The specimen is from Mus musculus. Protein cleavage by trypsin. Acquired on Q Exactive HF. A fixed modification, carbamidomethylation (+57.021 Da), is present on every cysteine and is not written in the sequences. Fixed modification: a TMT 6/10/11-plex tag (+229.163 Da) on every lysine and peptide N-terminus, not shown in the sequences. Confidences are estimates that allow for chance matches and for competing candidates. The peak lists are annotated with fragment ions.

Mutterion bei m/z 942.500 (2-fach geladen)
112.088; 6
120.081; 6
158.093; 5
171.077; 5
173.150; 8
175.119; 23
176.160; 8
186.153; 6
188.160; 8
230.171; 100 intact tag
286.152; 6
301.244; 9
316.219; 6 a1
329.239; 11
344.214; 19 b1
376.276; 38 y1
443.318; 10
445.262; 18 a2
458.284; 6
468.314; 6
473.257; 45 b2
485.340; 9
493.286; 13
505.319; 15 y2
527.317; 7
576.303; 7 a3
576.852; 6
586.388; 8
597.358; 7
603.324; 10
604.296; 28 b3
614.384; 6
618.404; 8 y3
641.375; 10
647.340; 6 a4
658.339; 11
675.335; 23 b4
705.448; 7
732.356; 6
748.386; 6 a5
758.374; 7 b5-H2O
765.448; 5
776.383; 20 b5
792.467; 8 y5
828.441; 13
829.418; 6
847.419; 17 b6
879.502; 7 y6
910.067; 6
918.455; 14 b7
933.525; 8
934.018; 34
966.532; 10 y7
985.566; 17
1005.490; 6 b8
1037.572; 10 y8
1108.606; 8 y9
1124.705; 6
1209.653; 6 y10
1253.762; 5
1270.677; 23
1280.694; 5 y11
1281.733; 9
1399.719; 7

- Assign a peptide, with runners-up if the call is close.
  - NEMATAASSSSLEK - 0.99

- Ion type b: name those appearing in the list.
  b1, b2, b3, b4, b5, b6, b7 and b8.

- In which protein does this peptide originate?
  Actin, alpha skeletal muscle (Acta1, P68134), residues 227 to 240 (other genes whose proteins hold it: 4).